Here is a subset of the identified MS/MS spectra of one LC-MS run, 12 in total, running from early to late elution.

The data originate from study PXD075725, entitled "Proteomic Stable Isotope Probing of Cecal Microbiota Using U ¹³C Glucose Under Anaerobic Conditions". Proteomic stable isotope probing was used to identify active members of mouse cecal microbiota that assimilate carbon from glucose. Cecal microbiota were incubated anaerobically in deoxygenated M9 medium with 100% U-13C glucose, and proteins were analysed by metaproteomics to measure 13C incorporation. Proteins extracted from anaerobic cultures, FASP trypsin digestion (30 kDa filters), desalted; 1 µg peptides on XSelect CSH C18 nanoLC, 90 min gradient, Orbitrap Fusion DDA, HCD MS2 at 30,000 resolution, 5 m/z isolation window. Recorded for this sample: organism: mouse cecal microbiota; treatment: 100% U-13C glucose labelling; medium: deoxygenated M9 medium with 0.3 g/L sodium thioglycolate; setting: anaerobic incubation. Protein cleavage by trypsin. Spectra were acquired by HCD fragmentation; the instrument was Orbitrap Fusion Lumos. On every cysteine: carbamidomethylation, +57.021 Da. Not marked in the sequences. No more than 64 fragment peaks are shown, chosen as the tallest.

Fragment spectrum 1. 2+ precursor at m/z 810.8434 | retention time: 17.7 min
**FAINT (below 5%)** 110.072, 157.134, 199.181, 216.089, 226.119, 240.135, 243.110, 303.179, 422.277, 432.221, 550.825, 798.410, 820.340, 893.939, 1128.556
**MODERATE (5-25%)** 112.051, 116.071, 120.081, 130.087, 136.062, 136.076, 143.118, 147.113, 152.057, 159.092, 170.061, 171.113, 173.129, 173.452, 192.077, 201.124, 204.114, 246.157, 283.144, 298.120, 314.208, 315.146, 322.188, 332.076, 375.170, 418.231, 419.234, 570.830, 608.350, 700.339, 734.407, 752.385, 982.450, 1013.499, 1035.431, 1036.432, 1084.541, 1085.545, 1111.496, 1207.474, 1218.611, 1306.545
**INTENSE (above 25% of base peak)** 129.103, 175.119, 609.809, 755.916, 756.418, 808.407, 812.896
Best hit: WQVGDTNGNQACDR, very likely, 90%
Explained intensity: 13%
Assigned peaks:
159.092 → immonium W
175.119 → y1
298.120 → b2-NH3
315.146 → b2
820.340 → y7
1035.431 → y9
1036.432 → y9 M+1
1207.474 → y11
1306.545 → y12

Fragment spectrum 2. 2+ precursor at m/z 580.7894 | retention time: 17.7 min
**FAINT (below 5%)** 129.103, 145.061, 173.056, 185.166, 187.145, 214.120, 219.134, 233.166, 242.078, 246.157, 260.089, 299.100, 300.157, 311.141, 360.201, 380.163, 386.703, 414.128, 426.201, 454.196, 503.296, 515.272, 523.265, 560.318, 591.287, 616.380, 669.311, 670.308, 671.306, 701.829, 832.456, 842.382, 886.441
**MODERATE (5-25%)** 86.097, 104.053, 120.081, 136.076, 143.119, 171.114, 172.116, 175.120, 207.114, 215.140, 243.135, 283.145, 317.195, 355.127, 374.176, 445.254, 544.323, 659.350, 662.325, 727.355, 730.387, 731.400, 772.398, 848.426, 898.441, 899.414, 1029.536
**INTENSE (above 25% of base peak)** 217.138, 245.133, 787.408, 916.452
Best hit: MLEGADVQAAR, near certain, 99%
Explained intensity: 64%
Assigned peaks:
86.097 → immonium L/I
104.053 → immonium M
175.120 → y1
215.140 → int. LE-CO
217.138 → a2
243.135 → int. LE
245.133 → b2
246.157 → y2
300.157 → int. LEG
317.195 → y3
374.176 → b3
445.254 → y4
515.272 → y10^2
544.323 → y5
659.350 → y6
730.387 → y7
787.408 → y8
898.441 → y9-H2O
916.452 → y9
1029.536 → y10
Likely also present: DGSGDFGYNAR/2 at m/z 579.74, with b2 173.056, b3 260.089, y3 360.201, y4 523.265, y6 727.355, y7 842.382

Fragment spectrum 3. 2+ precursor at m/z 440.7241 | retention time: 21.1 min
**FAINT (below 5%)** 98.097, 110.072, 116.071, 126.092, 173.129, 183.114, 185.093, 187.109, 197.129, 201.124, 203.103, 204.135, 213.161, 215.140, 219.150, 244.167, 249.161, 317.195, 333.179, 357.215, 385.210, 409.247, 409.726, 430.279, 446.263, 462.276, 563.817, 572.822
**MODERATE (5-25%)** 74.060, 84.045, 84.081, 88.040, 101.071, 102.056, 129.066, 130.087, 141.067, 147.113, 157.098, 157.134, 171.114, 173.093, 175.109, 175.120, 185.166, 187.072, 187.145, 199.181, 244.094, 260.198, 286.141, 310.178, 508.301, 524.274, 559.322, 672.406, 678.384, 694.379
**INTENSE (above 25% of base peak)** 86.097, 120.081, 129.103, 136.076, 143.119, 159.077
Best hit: DAGLDVYK, near certain, 99%
Explained intensity: 61%
Assigned peaks:
84.081 → immonium K-NH3
86.097 → immonium L/I
88.040 → a1
101.071 → int. AG-CO
129.066 → int. AG
129.103 → y1-H2O
130.087 → y1-NH3
136.076 → immonium Y
143.119 → int. GL-CO
147.113 → y1
159.077 → a2
171.114 → int. GL
187.072 → b2
244.094 → b3
286.141 → int. GLD
310.178 → y2
385.210 → int. GLDV
409.247 → y3
524.274 → y4
694.379 → y6

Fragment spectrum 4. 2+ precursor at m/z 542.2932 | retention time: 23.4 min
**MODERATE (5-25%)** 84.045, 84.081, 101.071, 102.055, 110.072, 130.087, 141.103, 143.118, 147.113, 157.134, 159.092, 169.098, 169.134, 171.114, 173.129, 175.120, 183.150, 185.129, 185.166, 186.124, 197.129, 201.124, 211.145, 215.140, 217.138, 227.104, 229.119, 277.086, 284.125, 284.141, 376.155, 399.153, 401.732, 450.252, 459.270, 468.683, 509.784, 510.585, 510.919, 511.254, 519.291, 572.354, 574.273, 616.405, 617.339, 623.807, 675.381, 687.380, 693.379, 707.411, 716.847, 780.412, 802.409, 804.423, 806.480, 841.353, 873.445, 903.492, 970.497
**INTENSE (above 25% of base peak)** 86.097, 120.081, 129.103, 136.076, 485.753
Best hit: IPADDIVNAR, near certain, 99%
Explained intensity: 31%
Assigned peaks:
86.097 → immonium L/I
175.120 → y1
183.150 → a2
211.145 → b2
284.125 → int. PAD
399.153 → int. PADD
459.270 → y4
485.753 → y9^2
572.354 → y5
687.380 → y6
802.409 → y7
873.445 → y8
970.497 → y9

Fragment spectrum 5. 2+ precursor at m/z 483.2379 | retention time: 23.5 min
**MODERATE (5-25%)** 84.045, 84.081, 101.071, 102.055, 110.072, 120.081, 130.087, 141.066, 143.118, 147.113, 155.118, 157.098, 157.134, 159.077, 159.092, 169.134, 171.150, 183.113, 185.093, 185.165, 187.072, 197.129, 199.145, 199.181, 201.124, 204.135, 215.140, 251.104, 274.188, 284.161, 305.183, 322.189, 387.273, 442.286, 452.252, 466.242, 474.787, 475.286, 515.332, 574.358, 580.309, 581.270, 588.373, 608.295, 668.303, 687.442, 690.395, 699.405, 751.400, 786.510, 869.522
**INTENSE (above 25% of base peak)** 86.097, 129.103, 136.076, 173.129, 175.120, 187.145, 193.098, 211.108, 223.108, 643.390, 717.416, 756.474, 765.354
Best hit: TVDVNDFR, very likely, 85%; or anything else, long shot, 15%
Explained intensity: 15%
Assigned peaks:
120.081 → immonium F
173.129 → a2
175.120 → y1
183.113 → b2-H2O
201.124 → b2
322.189 → y2
765.354 → y6

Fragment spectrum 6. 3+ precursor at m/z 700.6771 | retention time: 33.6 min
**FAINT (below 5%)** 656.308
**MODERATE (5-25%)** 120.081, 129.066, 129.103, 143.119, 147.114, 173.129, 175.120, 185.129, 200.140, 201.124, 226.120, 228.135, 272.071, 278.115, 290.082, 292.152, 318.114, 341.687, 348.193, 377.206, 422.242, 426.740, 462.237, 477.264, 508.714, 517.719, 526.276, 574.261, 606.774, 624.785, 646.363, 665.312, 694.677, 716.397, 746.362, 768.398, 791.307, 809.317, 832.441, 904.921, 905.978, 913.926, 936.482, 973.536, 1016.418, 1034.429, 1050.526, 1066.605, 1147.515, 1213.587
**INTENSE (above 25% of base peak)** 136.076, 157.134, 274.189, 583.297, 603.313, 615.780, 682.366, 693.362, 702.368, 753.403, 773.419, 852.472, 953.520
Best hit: ECFKDEPQITVAVGHDVR, near certain, 99%
Explained intensity: 68%
Assigned peaks:
120.081 → immonium F
173.129 → int. TV-CO
175.120 → y1
201.124 → int. TV
226.120 → int. PQ
228.135 → int. AVG
272.071 → b2-H2O
274.189 → y2
290.082 → b2
292.152 → y5^2
341.687 → y6^2
377.206 → y7^2
426.740 → y8^2
477.264 → y9^2
508.714 → b8-H2O^2
517.719 → b8^2
526.276 → y4
574.261 → b9^2
583.297 → y5
615.780 → b10-H2O^2
624.785 → b10^2
646.363 → y12^2
665.312 → b11-H2O^2
682.366 → y6
694.677 → p-H2O^3
702.368 → y13-NH3^2
753.403 → y7
768.398 → y14^2
791.307 → b6-H2O
809.317 → b6
832.441 → y15^2
852.472 → y8
904.921 → b16-H2O^2
905.978 → y16^2
913.926 → b16^2
953.520 → y9
1016.418 → b8-H2O
1034.429 → b8
1066.605 → y10
1147.515 → b9
Likely also present: AIYNYGIGGNEVK/2 at m/z 699.36, with y1 147.114, b2 185.129, b3 348.193, b4 462.237, y6 603.313, y7 716.397, y8 773.419, y9 936.482, y10 1050.526, y11 1213.587

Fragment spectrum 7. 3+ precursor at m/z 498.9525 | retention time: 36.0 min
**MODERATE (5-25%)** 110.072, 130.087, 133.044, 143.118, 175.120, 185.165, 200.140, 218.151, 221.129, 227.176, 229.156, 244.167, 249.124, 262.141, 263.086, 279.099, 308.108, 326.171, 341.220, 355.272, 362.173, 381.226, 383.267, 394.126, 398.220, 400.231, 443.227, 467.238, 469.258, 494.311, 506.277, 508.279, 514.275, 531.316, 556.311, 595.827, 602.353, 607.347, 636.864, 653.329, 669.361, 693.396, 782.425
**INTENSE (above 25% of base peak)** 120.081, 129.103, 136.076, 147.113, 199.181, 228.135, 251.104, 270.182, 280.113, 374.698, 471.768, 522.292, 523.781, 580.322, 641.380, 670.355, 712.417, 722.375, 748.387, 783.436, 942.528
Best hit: KGAEGLNIAFLHPK, near certain, 99%
Explained intensity: 32%
Assigned peaks:
110.072 → immonium H
120.081 → immonium F
129.103 → y1-H2O
130.087 → y1-NH3
147.113 → y1
244.167 → y2
341.220 → int. LNI
381.226 → y3
398.220 → int. FLH
443.227 → b5
469.258 → int. AFLH
494.311 → y4
556.311 → b6
641.380 → y5
653.329 → b7-NH3
670.355 → b7
712.417 → y6
783.436 → b8

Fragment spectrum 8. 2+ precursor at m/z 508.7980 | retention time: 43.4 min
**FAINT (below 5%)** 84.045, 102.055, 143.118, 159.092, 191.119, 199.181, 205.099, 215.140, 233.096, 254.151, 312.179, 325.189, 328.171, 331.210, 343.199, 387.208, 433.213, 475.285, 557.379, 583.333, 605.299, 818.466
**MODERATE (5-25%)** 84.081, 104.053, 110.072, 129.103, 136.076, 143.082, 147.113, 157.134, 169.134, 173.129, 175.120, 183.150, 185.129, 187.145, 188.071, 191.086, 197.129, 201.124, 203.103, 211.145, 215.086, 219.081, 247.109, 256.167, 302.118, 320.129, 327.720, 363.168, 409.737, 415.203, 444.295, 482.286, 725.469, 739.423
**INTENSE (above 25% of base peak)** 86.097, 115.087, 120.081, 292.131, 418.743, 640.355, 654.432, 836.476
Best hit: SGFAPIIGVR, near certain, 99%
Explained intensity: 38%
Assigned peaks:
86.097 → immonium L/I
120.081 → immonium F
175.120 → y1
292.131 → b3
327.720 → y6^2
331.210 → y3
363.168 → b4
444.295 → y4
557.379 → y5
654.432 → y6
725.469 → y7

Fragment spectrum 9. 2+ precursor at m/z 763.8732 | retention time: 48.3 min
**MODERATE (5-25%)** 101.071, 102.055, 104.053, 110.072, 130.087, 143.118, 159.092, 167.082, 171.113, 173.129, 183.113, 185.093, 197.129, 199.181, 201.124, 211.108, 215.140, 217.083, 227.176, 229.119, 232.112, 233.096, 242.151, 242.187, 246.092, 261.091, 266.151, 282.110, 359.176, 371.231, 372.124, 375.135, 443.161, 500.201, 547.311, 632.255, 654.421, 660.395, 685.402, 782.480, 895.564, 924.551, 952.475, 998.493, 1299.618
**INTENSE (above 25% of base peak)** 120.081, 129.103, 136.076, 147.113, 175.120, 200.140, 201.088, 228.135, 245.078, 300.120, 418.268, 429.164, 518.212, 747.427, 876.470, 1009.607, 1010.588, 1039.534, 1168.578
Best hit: INMEYESLEGTIK, near certain, 99%
Explained intensity: 42%
Assigned peaks:
102.055 → immonium E
104.053 → immonium M
129.103 → y1-H2O
130.087 → y1-NH3
136.076 → immonium Y
147.113 → y1
200.140 → a2
211.108 → b2-NH3
228.135 → b2
242.187 → y2-H2O
359.176 → b3
375.135 → int. NME
418.268 → y4
547.311 → y5
660.395 → y6
747.427 → y7
876.470 → y8
1039.534 → y9
1168.578 → y10
1299.618 → y11

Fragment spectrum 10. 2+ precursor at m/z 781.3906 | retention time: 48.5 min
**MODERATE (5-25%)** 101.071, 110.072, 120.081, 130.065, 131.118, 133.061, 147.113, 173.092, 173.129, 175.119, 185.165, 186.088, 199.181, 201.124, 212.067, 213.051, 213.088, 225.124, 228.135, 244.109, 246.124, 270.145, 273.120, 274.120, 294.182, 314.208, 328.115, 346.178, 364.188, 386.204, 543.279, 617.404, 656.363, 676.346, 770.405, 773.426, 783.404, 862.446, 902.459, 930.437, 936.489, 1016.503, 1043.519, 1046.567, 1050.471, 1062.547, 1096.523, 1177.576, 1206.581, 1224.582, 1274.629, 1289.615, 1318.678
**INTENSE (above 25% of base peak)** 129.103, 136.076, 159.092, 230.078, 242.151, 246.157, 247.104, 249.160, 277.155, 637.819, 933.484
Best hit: SSLPDDSENPIIFK, very likely, 90%
Explained intensity: 18%
Assigned peaks:
120.081 → immonium F
129.103 → y1-H2O
147.113 → y1
270.145 → b3-H2O
277.155 → y2-NH3
294.182 → y2
617.404 → y5
637.819 → y11^2
1062.547 → y9
1177.576 → y10
1274.629 → y11

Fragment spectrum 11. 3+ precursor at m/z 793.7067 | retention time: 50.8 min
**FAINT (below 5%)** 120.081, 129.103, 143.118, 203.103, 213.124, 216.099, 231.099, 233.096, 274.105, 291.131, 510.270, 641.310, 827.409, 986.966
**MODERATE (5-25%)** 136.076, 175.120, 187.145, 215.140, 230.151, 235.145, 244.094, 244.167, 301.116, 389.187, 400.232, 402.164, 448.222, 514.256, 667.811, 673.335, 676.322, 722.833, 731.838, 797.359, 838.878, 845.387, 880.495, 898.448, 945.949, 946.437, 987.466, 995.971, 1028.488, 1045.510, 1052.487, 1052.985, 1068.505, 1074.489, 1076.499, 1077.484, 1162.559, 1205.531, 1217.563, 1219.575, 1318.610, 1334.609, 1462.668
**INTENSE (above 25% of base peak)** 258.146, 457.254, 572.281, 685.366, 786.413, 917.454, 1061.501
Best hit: SGIMTTVHAYTGDQMTLDGPQR, near certain, 99%
Explained intensity: 81%
Assigned peaks:
136.076 → immonium Y
175.120 → y1
187.145 → int. TL-CO
203.103 → int. TT
215.140 → int. TL
216.099 → int. DQ-CO
230.151 → a3
233.096 → int. MT
244.094 → int. DQ
258.146 → b3
274.105 → int. TGD
301.116 → int. GDQ
389.187 → b4
400.232 → y3
402.164 → int. TGDQ
457.254 → y4
514.256 → y9-H2O^2
572.281 → y5
667.811 → b13^2
685.366 → y6
722.833 → b14-H2O^2
731.838 → b14^2
786.413 → y7
797.359 → b15^2
827.409 → b8
838.878 → b16-H2O^2
845.387 → y15^2
898.448 → b9
917.454 → y8
986.966 → y18-H2O^2
987.466 → y18-NH3^2
995.971 → y18^2
1028.488 → y9-NH3
1045.510 → y9
1052.487 → y19-H2O^2
1052.985 → y19-NH3^2
1162.559 → b11
1217.563 → y11
1219.575 → b12
1318.610 → y12
1334.609 → b13
1462.668 → b14

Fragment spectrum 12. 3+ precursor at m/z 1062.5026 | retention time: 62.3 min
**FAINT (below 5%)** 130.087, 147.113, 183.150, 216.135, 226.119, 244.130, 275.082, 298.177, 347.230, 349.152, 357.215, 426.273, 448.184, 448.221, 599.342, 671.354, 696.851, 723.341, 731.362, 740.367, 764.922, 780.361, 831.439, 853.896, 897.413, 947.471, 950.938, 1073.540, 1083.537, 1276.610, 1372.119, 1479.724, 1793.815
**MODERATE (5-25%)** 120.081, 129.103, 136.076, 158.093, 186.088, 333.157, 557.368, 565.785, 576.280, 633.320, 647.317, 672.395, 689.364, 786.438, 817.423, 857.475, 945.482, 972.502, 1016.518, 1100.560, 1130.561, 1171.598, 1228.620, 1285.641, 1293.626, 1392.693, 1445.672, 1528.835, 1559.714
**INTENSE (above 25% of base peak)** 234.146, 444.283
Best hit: NAFDKIQQAGGYVSFNCGGAQDANDLPISK, near certain, 99%
Explained intensity: 94%
Assigned peaks:
120.081 → immonium F
129.103 → y1-H2O
130.087 → y1-NH3
136.076 → immonium Y
147.113 → y1
158.093 → a2
186.088 → b2
216.135 → y2-H2O
234.146 → y2
244.130 → int. DK
275.082 → int. NC
298.177 → int. PIS
333.157 → b3
347.230 → y3
349.152 → int. SFN
357.215 → int. DKI
426.273 → y4-H2O
444.283 → y4
448.184 → b4
448.221 → int. VSFN
557.368 → y5
565.785 → b11^2
576.280 → b5
647.317 → b12^2
671.354 → b6-H2O
672.395 → y6
689.364 → b6
696.851 → b13^2
723.341 → y14^2
731.362 → b14-H2O^2
740.367 → b14^2
780.361 → y15^2
786.438 → y7
817.423 → b7
853.896 → y16^2
857.475 → y8
897.413 → y17^2
945.482 → b8
950.938 → b17^2
972.502 → y9
1016.518 → b9
1073.540 → b10
1083.537 → y10-NH3
1100.560 → y10
1130.561 → b11
1171.598 → y11
1228.620 → y12
1276.610 → b12-NH3
1285.641 → y13
1293.626 → b12
1392.693 → b13
1445.672 → y14
1479.724 → b14
1559.714 → y15
1793.815 → y17